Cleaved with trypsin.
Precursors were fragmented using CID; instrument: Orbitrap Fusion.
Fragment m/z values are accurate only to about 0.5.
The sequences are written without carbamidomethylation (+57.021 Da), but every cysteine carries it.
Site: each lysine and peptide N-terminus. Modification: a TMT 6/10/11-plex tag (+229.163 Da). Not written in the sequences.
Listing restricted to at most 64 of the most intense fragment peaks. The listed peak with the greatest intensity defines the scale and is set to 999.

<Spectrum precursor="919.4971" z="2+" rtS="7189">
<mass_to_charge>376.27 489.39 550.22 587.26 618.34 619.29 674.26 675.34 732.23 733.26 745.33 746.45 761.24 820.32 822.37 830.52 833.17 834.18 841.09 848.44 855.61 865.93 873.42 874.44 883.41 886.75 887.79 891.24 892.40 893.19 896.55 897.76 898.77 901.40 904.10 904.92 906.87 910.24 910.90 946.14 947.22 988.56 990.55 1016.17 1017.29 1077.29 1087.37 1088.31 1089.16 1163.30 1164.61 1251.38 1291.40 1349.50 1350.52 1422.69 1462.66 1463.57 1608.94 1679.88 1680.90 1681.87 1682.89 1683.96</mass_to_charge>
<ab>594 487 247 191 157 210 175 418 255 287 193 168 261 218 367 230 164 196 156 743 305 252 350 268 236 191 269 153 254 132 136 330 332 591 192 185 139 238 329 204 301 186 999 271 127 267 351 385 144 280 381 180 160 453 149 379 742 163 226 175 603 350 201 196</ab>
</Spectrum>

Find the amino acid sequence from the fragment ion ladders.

Precursor (2+) at m/z 919.4971: neutral mass 1836.980 Da.

Take water plus a proton (19.018) as the start and read the y series from the C-terminus:
y1 376.27: +357.25 = K(+229.16)
y2 489.39: +113.12 = L/I
y3 618.34: +128.95 = E
y4 675.34: +57.00 = G
y5 822.37: +147.03 = F
y7 990.55: +168.18 = perhaps A + P (order unknown)
y9 1164.61: +174.06 = maybe S + S
y10 1251.38: +86.77 = S
y12 1422.69: +171.31 = perhaps G + N (order unknown)
Step from the last y ion to MH+: 415.30 = W with the terminal +229.16

Stepping through the b ions from the N-terminus, beginning from a proton (1.007):
b 587.26: +586.25 = maybe K(+229.16), after taking off the terminal +229.16
b 674.26: +87.00 = S
b 761.24: +86.98 = S
b 848.44: +87.20 = S
b 1163.30: +314.86 = perhaps E + W (order unknown)
b 1349.50: +186.20 = perhaps W, or A + D, or E + G, or S + V (order unknown)
b 1462.66: +113.16 = L/I
What is left from the last b ion to MH+ less water: 357.32 = K(+229.16)

Sequence with mass gaps: W[171.31]SSS[168.18]FGELK. Read L as L or I.

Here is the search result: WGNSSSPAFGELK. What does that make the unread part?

171.31 = GN (calculated 171.064)
168.18 = PA (calculated 168.090)
Its calculated mass is 1836.978 Da, and the precursor gives 1836.980.

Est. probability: 99%
Ion assignments: 376.27 is y(1); 489.39 is y(2); 618.34 is y(3); 675.34 is y(4); 822.37 is y(5); 990.55 is y(7); 1164.61 is y(9); 1251.38 is y(10); 1422.69 is y(12); 587.26 is b(3); 674.26 is b(4); 761.24 is b(5); 848.44 is b(6); 1163.30 is b(9); 1349.50 is b(11); 1462.66 is b(12); 733.26 is a(5); 820.32 is a(6); 910.90 is precursor-H2O 2+; 1350.52 is b(11) iso1; 1463.57 is b(12) iso1